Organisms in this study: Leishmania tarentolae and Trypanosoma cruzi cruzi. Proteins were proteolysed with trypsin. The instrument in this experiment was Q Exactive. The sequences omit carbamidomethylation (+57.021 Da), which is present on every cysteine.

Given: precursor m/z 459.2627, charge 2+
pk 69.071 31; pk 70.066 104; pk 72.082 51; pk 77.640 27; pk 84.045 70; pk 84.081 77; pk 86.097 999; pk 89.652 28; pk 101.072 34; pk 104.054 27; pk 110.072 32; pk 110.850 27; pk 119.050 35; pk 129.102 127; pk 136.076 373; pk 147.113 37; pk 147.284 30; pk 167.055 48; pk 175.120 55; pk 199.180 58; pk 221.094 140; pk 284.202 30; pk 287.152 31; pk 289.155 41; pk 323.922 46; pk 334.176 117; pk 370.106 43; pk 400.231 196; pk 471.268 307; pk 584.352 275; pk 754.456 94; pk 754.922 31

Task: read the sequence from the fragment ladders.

The neutral mass of the precursor (m/z 459.2627, 2+) is 916.511 Da.

Series: y; read from: C-terminus; start: water plus a proton (19.018):
y1 175.120: +156.102 = R
y? 400.231: +225.111 = possibly P + Q (order not shown)
y? 471.268: +71.037 = A
y? 584.352: +113.084 = L/I
y? 754.456: +170.104 = possibly A + V, or G + L/I (order not shown)
From the last y ion to the intact peptide (MH+): 163.06 = Y

b series, reading in from the N-terminus, initial value a proton (1.007):
b2 221.094: +220.087 = possibly G + Y (order not shown)
b3 334.176: +113.082 = L/I

From b 221.094, y 754.456 and the neutral mass: 57.02 = G

From these steps alone: YGLLA(225.111 Da)R. L = Leu or Ile.

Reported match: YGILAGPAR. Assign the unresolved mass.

225.111 Da is GPA, whose residues add up to 225.111.
Total: 916.513 Da calculated, 916.511 Da from the precursor.

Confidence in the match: almost certain, 99%
Interpreted peaks: 70.07 -> immonium P | 86.10 -> immonium L/I | 136.08 -> immonium Y | 175.12 -> y1 | 221.09 -> b2 | 334.18 -> b3 | 400.23 -> y4 | 471.27 -> y5 | 584.35 -> y6 | 754.46 -> y8